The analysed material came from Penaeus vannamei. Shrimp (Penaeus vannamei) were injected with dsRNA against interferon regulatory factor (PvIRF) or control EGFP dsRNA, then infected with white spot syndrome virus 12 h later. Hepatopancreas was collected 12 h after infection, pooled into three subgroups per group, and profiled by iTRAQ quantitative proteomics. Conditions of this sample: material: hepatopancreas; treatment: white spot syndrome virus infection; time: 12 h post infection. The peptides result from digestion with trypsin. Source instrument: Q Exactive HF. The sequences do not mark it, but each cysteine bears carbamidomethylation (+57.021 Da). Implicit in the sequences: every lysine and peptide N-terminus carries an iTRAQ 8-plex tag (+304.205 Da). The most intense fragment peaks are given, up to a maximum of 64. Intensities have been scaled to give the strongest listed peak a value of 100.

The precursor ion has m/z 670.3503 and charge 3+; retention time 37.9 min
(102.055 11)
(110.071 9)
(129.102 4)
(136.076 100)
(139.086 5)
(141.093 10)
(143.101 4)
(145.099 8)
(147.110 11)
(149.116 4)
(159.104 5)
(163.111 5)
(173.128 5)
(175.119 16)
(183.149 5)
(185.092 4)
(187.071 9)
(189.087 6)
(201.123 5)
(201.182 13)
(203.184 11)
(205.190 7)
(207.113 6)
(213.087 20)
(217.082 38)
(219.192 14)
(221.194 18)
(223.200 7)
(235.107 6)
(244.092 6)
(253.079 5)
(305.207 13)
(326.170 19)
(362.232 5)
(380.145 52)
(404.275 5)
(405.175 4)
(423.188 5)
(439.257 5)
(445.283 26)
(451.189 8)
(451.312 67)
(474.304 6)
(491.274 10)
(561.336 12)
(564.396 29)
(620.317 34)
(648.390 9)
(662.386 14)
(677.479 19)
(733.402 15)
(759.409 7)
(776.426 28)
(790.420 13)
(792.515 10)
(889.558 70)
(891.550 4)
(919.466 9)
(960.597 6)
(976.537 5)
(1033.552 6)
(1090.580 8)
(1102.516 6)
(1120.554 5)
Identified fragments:
- y1, 175.119
- y4, 474.304
- y5, 561.336
- y6, 662.386
- y7, 776.426
- y9, 976.537
- y10, 1033.552
- y11, 1090.580
- b1, 362.232
- b2, 491.274
- b3, 620.317
- b4, 733.402
- b5, 790.420
- b6, 919.466
- b9, 1120.554
- y7-NH3, 759.409
- b9-H2O, 1102.516
- internal GEG, 244.092
- immonium E, 102.055
ID: GEELGEGGSLNTSSLVR
Posterior probability: 0.99
Modified residues: only the fixed ones
Molecular formula: C76[13C]7H141N24[15N]O32
Monoisotopic mass: 2008.0380 Da
Matched intensity: 24%
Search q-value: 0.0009
Protein: Dynactin subunit 4 (C7M84_005713, A0A3R7M8D9)
Position in protein: 348-364
Organism: Penaeus vannamei